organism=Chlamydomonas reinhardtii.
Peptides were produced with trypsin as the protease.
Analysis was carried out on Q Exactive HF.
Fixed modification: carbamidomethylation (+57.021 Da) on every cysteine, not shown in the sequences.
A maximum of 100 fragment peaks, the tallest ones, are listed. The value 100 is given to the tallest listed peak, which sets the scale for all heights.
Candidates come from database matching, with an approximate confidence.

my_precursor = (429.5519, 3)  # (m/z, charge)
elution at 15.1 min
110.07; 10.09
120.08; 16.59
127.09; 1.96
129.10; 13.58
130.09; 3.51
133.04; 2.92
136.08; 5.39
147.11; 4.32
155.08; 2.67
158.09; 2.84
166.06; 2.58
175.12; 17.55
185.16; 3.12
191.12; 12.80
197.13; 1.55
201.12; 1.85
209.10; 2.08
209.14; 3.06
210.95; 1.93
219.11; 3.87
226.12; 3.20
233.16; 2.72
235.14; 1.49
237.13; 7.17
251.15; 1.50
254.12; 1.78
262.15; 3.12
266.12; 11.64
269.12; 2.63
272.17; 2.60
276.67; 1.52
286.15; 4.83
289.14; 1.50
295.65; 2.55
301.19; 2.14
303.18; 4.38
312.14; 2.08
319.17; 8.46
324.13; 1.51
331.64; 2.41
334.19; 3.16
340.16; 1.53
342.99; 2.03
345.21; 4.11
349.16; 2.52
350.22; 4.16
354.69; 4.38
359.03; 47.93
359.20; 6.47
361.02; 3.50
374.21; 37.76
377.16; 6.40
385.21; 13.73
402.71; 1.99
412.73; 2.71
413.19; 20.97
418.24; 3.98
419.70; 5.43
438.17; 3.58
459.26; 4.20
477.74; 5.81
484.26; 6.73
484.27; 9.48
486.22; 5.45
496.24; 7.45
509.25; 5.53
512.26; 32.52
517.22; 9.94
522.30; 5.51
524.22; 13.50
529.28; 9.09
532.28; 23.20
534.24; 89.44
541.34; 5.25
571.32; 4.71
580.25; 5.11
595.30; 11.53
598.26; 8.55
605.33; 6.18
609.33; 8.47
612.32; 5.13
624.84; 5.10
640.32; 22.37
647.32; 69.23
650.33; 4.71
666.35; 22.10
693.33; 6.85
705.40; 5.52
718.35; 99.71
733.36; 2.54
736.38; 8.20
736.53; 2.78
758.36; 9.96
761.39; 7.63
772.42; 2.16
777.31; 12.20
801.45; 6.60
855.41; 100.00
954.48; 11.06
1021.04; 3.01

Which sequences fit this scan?
GAHFVQLCAQR (confidence 99%)

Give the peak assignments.
175.12 = y1; 303.18 = y2; 374.21 = y3; 534.24 = y4; 266.12 = b3; 413.19 = b4; 512.26 = b5; 640.32 = b6; 158.09 = y1-NH3; 286.15 = y2-NH3; 517.22 = y4-NH3; 758.36 = y6-NH3; 736.38 = b7-NH3; 484.27 = a5; 612.32 = a6; 110.07 = imm H; 120.08 = imm F; 133.04 = imm C(cam)
Probably co-isolated: AFIVHADNVGSR, 3+, precursor 429.23. Ions: 219.11 = b2; 262.15 = y2; 319.17 = y3; 418.24 = y4; 532.28 = y5; 718.35 = y7; 855.41 = y8